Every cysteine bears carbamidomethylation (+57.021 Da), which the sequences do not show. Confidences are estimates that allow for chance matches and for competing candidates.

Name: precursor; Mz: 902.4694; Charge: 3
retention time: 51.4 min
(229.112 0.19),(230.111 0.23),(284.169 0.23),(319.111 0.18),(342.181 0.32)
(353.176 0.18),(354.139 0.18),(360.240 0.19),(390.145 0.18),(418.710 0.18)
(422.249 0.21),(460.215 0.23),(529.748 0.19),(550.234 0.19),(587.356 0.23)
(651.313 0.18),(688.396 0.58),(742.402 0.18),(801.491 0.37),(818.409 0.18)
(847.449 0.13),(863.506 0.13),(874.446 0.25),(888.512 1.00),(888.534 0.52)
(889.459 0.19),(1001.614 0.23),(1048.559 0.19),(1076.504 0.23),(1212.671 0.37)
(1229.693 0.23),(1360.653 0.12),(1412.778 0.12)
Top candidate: SDLGSVQNQM(ox)ISTVNNISITQVNVK
Assignment confidence: fairly confident, 90%
Other candidates: none
Modifications: oxidation on M10
Elemental formula: C112H193N33O42S
Theoretical neutral mass: 2704.3702 Da
Precursor error: +6.0 ppm
Cleavages seen: 7 of 24
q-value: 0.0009
Protein match: Flagellin A (flaA, P0A0S1)
Residues: 439-463
Organism: Helicobacter pylori
Stretches of unproven order: S1-S5, V6-V14, Q21-K25
Identified fragments: {"342.181": "internal VQN", "390.145": "internal NQM(ox)", "460.215": "b5", "587.356": "y5", "688.396": "y6", "801.491": "y7", "888.512": "y8", "1001.614": "y9", "1212.671": "y11-17", "1229.693": "y11", "1412.778": "y13-17"}

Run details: The sample: organism: Helicobacter pylori. Proteins were cut into peptides with trypsin.